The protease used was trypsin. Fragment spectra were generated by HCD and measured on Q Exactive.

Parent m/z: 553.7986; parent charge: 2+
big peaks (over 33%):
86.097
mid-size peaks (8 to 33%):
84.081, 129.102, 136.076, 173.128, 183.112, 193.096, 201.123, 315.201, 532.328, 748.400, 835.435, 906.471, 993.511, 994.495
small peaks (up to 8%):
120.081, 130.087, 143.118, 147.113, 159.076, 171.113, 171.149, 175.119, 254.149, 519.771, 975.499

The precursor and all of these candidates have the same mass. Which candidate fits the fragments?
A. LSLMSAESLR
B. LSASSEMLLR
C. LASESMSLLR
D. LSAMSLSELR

Option B, LSASSEMLLR.

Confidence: 99%
Peak annotations: 86.097 -> imm L/I | 159.076 -> internal SA | 173.128 -> a2 | 175.119 -> y1 | 183.112 -> b2-H2O | 201.123 -> b2 | 254.149 -> b3-H2O | 532.328 -> y4 | 748.400 -> y6 | 835.435 -> y7 | 906.471 -> y8 | 975.499 -> y9-H2O | 993.511 -> y9